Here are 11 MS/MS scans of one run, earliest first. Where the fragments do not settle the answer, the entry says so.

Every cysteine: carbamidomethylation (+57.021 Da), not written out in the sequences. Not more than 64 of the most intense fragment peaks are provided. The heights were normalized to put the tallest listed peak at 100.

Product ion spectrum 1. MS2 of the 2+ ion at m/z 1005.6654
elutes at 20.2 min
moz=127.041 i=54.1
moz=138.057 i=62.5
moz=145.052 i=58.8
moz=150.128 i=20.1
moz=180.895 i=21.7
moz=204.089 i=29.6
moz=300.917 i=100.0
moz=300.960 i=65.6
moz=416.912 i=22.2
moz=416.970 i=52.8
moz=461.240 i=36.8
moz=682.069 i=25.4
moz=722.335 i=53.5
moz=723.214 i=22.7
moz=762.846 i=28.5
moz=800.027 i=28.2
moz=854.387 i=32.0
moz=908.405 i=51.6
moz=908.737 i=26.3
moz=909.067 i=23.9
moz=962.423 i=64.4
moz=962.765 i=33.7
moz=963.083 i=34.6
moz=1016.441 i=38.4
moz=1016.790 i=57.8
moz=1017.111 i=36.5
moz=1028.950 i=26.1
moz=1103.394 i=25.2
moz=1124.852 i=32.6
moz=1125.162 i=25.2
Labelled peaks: none
ID: no confident match
Observed mass: 2009.316 Da

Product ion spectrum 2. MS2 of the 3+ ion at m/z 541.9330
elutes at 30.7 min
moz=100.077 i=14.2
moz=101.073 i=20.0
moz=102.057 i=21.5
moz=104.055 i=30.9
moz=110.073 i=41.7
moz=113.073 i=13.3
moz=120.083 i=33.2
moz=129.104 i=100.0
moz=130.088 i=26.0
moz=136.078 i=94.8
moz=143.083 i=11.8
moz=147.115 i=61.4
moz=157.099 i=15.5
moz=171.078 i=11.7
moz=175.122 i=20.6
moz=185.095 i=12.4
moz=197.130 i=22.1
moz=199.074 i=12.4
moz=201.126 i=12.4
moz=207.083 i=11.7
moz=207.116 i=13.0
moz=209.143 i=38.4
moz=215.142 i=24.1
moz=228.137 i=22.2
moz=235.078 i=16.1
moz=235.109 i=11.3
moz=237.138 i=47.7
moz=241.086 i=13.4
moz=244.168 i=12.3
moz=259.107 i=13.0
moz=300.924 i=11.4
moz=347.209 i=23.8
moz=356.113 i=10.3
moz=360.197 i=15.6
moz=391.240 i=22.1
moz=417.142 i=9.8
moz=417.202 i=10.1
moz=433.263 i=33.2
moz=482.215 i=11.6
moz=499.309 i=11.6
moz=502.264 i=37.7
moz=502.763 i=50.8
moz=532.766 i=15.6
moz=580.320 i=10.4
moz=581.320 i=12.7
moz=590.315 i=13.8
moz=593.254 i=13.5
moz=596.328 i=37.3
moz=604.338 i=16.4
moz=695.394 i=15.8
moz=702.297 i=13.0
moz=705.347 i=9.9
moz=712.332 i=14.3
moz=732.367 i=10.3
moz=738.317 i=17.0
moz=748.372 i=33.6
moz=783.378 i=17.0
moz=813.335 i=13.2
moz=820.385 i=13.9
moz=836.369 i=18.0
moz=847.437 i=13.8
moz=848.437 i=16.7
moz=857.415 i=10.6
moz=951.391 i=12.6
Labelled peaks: none
ID: no reliable match
Observed mass: 1622.777 Da

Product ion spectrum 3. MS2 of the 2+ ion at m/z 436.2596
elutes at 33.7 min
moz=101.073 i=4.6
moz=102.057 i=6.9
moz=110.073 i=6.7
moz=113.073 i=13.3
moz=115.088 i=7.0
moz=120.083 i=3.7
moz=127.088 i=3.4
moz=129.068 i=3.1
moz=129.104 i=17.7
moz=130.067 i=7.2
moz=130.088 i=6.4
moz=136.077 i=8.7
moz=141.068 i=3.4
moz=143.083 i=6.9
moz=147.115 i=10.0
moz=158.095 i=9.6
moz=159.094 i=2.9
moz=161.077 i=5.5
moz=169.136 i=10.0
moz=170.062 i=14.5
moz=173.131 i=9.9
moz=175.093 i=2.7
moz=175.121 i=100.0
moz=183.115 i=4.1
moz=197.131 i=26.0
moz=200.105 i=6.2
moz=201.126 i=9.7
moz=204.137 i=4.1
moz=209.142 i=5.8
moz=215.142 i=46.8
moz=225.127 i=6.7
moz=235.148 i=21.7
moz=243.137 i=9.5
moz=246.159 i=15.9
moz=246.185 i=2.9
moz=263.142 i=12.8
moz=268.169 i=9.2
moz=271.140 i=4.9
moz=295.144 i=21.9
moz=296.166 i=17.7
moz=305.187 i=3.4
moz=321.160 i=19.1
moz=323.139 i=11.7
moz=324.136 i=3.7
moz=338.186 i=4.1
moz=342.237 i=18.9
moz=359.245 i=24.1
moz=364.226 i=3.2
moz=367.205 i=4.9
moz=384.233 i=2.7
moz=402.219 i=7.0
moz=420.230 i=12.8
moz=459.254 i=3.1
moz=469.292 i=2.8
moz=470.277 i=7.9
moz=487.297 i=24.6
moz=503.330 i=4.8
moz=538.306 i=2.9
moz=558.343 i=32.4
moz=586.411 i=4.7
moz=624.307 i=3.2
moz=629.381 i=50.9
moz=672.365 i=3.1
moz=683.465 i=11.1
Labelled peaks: none
ID: unknown
Observed mass: 870.505 Da

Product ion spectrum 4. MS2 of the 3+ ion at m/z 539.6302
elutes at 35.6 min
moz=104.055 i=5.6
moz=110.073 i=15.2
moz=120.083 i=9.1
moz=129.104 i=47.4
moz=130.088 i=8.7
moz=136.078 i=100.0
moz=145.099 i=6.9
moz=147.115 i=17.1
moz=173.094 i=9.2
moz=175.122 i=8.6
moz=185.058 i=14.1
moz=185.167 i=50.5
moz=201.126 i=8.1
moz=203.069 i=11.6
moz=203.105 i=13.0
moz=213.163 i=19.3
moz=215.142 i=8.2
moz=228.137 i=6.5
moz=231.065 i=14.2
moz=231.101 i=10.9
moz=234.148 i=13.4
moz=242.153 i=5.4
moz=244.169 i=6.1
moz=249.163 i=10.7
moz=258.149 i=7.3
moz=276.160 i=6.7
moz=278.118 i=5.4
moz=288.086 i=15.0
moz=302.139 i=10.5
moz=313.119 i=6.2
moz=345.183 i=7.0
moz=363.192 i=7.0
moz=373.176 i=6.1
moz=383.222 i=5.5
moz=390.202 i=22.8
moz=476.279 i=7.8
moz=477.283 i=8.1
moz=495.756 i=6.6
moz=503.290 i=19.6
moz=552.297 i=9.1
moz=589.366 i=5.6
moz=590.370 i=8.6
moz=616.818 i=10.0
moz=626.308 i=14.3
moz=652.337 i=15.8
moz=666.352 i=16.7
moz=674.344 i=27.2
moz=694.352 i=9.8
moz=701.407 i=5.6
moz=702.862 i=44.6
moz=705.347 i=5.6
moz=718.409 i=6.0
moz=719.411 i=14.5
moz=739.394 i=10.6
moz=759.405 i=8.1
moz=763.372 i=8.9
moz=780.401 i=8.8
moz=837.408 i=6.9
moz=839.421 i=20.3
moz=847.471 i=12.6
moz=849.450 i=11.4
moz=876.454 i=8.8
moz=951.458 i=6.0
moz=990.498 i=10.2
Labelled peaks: none
ID: unassigned
Observed mass: 1615.869 Da

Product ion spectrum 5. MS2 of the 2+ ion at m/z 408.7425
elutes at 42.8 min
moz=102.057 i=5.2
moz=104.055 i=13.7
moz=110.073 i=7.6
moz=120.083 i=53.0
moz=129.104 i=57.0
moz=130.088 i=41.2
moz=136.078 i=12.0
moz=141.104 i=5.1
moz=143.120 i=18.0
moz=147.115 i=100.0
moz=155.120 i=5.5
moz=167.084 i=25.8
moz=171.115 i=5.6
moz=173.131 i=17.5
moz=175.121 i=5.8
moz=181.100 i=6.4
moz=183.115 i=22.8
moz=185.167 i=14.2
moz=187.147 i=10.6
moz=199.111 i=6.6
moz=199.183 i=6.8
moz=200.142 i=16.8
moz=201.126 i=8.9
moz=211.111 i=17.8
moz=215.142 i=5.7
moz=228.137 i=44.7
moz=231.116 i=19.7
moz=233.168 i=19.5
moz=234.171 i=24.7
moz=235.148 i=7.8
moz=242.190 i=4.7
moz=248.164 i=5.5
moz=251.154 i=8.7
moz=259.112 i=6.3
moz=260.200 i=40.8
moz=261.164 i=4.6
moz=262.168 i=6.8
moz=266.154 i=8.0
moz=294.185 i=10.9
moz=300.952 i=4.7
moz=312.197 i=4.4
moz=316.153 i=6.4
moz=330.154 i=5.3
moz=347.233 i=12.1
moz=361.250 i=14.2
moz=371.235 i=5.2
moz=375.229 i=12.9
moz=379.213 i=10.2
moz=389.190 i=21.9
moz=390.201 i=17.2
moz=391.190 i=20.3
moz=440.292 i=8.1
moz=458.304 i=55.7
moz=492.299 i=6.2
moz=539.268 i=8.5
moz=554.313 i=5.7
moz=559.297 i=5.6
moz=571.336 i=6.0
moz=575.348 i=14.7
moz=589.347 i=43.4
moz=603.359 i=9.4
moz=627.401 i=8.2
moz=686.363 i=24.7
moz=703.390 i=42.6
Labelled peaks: 147.115 is y1+ | 260.200 is y2+ | 361.250 is y3+ | 458.304 is y4+ | 589.347 is y5+ | 703.390 is y6+ | 228.137 is b2+ | 129.104 is y1-H2O+ | 130.088 is y1-NH3+ | 242.190 is y2-H2O+ | 440.292 is y4-H2O+ | 571.336 is y5-H2O+ | 686.363 is y6-NH3+ | 211.111 is b2-NH3+ | 539.268 is b5-H2O+ | 200.142 is a2+ | 171.115 is int(PT-CO) | 181.100 is int(PT-H2O) | 187.147 is int(TI-CO) | 199.111 is int(PT) | 215.142 is int(TI) | 294.185 is int(PTI-H2O) | 312.197 is int(PTI) | 330.154 is int(MPT) | 104.055 is immonium M
ID: LNMPTIK
Confidence in the match: high
Close rivals: nothing close
Bond coverage: 6 of 6
Observed mass: 815.470 Da
Residues the ladder does not order: none

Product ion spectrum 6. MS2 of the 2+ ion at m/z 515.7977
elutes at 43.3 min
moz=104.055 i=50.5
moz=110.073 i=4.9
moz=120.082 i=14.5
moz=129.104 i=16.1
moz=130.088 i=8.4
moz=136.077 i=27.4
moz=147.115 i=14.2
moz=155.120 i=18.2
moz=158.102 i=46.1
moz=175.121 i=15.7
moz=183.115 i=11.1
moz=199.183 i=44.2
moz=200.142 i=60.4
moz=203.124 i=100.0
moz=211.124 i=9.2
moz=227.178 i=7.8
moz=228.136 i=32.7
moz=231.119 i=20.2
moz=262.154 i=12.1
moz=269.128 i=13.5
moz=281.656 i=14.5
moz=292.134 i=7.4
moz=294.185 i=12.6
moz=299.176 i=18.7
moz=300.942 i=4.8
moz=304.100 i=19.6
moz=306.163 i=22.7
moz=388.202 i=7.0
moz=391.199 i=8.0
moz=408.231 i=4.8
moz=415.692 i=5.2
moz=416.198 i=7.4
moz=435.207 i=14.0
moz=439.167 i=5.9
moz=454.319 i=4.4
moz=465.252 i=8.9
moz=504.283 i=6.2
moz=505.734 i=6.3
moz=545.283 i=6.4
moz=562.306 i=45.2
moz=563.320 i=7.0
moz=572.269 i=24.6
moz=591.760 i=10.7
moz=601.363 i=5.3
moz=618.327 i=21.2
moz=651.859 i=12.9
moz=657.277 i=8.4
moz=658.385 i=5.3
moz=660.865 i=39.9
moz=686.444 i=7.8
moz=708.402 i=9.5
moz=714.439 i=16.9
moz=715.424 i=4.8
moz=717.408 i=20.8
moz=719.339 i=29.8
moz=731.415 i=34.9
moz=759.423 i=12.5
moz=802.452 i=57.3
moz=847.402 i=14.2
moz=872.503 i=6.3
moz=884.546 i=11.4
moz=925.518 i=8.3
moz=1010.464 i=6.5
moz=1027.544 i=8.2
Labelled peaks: 175.121 is y1+ | 262.154 is y2+ | 391.199 is y3+ | 504.283 is y4+ | 618.327 is y5+ | 731.415 is y6+ | 802.452 is y7+ | 228.136 is b2+ | 299.176 is b3+ | 200.142 is a2+
ID: NLALNIESR via the M+1 peak
Confidence in the match: fairly high
Close rivals: nothing close
Bond coverage: 7 of 8
Observed mass: 1029.581 Da (M+1 peak)
Residues the ladder does not order: N1-L2
Likely interfering peptide: MVMGDYQFHEMR [z=3] - 231.119 is b2+ | 306.163 is y2+ | 435.207 is y3+ | 572.269 is y4+ | 719.339 is y5+ | 847.402 is y6+ | 1010.464 is y7+

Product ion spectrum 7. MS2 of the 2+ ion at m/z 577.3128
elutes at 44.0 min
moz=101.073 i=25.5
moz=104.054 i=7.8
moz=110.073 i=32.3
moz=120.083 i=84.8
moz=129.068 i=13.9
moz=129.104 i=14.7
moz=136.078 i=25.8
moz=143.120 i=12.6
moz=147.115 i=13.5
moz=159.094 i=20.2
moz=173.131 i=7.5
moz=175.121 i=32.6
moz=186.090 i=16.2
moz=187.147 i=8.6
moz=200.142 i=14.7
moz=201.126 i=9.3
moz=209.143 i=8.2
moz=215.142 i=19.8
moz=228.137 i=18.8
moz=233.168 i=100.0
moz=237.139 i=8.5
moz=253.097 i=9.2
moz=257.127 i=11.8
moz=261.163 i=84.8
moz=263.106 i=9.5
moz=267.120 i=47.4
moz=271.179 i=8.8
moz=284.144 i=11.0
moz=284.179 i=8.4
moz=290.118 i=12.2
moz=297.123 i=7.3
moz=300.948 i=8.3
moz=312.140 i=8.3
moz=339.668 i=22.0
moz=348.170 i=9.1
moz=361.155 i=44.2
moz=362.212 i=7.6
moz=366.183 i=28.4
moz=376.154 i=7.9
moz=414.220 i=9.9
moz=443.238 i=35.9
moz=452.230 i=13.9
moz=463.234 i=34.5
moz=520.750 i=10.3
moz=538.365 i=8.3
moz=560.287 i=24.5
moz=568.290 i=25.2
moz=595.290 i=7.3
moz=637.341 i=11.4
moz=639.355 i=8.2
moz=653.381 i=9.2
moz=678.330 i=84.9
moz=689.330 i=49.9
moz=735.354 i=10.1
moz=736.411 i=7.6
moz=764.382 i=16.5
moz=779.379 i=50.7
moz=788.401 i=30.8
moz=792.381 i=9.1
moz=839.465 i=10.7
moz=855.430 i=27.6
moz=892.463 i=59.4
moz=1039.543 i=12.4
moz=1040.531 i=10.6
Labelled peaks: none
ID: unidentified
Observed mass: 1152.611 Da

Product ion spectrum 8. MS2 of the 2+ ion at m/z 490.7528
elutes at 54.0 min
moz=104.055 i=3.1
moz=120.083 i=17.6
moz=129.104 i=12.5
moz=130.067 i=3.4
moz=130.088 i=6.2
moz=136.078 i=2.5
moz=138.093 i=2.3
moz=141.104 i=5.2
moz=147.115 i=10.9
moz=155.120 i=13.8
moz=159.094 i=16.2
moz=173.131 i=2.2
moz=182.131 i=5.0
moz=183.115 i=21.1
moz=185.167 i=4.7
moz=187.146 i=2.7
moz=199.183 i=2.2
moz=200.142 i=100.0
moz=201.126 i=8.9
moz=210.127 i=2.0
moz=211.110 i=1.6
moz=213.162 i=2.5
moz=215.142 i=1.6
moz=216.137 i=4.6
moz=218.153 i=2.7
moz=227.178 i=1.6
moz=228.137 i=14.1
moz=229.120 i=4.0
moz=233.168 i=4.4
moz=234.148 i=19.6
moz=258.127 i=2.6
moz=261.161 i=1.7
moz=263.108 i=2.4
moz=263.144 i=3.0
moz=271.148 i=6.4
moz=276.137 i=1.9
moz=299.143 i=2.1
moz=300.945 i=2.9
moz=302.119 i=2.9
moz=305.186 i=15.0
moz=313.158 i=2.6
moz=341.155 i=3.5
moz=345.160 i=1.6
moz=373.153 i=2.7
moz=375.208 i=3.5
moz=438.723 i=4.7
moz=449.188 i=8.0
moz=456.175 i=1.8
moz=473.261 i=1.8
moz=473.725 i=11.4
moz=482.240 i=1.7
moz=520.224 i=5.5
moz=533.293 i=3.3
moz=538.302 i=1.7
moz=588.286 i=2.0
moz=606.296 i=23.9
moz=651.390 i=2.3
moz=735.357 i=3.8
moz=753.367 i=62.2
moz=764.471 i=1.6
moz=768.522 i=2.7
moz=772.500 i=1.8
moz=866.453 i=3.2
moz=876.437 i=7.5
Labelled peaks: 147.115 is y1+ | 234.148 is y2+ | 305.186 is y3+ | 606.296 is y5+ | 753.367 is y6+ | 866.453 is y7+ | 228.137 is b2+ | 375.208 is b3+ | 129.104 is y1-H2O+ | 130.088 is y1-NH3+ | 216.137 is y2-H2O+ | 473.261 is y4-H2O+ | 588.286 is y5-H2O+ | 735.357 is y6-H2O+ | 210.127 is b2-H2O+ | 211.110 is b2-NH3+ | 200.142 is a2+ | 482.240 is parent-NH3++ | 233.168 is int(LF-CO) | 258.127 is int(WA) | 261.161 is int(LF) | 263.108 is int(FD) | 302.119 is int(DW) | 345.160 is int(WAS) | 373.153 is int(DWA) | 449.188 is int(FDW) | 520.224 is int(FDWA) | 120.083 is immonium F | 159.094 is immonium W
ID: NLFDWASK
Confidence in the match: fairly high
Close rivals: nothing close
Bond coverage: 6 of 7
Observed mass: 979.491 Da
Residues the ladder does not order: D4-W5

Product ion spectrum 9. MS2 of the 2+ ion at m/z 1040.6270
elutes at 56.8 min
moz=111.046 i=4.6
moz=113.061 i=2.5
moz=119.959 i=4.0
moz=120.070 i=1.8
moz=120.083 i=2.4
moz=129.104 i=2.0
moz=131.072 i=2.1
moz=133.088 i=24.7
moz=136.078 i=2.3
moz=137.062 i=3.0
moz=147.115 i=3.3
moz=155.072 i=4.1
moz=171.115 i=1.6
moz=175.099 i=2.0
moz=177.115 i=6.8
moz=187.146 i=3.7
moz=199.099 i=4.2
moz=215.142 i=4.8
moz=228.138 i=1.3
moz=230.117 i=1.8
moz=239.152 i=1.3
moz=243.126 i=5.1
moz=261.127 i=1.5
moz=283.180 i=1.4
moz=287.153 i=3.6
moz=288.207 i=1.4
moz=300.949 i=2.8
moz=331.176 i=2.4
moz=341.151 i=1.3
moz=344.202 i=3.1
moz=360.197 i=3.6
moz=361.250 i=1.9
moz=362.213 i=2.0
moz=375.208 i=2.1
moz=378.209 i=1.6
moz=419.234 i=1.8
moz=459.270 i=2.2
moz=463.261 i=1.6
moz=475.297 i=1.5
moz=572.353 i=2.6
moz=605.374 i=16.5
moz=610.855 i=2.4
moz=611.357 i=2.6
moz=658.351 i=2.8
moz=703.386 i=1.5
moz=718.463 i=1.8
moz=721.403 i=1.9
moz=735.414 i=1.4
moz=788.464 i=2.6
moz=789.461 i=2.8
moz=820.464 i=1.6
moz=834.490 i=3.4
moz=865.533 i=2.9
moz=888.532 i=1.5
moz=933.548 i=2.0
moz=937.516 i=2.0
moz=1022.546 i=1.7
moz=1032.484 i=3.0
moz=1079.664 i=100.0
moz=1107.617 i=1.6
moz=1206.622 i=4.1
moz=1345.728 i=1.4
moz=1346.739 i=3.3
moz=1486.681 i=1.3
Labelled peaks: none
ID: unassigned
Observed mass: 2079.239 Da

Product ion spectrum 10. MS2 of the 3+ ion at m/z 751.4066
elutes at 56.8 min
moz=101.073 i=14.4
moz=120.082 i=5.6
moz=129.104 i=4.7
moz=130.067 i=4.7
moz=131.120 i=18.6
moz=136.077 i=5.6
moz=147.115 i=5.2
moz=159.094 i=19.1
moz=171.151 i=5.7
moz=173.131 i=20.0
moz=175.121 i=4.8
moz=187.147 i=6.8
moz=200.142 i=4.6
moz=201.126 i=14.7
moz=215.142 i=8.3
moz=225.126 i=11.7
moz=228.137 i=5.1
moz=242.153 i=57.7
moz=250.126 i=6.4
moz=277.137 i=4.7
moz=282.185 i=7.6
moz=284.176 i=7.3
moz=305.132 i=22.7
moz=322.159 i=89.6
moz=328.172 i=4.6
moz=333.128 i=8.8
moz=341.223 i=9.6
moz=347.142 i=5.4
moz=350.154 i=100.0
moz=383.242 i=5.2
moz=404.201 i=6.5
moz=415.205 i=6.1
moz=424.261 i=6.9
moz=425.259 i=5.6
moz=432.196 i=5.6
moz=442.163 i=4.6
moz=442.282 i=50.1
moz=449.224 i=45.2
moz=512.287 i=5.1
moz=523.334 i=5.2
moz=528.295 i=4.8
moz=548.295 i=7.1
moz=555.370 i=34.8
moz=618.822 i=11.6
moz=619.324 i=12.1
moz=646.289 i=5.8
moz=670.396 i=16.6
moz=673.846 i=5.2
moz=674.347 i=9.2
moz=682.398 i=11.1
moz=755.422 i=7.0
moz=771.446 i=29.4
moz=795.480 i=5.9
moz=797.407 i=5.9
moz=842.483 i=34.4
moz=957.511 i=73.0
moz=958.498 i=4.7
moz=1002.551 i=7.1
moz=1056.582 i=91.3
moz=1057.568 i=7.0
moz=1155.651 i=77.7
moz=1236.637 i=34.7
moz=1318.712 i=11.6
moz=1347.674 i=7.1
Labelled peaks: none
ID: unidentified
Observed mass: 2251.198 Da

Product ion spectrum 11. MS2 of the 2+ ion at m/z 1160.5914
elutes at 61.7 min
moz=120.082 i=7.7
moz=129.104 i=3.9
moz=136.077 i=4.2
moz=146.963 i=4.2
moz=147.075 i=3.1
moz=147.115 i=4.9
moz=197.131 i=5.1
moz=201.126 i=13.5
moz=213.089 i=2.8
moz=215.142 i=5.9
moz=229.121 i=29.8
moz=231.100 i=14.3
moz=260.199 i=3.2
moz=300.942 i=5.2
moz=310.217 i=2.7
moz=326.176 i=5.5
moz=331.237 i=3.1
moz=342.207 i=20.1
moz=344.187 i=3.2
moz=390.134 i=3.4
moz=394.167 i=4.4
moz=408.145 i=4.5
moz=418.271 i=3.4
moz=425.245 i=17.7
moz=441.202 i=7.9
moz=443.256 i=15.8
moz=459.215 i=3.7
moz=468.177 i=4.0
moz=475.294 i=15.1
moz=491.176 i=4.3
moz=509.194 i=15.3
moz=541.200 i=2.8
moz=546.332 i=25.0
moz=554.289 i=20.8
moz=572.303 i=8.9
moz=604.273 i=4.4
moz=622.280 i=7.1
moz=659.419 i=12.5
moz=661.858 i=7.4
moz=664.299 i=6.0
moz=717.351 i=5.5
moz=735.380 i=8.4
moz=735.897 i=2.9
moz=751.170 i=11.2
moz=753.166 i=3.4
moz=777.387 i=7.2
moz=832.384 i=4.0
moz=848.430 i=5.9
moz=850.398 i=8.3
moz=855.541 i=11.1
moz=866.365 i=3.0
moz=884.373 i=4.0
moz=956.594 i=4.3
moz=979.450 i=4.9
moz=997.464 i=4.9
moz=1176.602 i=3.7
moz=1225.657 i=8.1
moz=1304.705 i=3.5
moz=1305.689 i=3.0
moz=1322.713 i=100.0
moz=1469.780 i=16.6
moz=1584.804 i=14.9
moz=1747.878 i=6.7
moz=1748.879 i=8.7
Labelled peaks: none
ID: no confident match
Observed mass: 2319.168 Da

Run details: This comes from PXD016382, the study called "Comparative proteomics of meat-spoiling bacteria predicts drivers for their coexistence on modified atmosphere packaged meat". Conditions of this sample: material: bacterial cells; medium: meat simulation medium; time: exponential growth phase. The protein sample was treated with trypsin for digestion. Peptides were fragmented with HCD and the spectra were recorded on Q Exactive HF-X.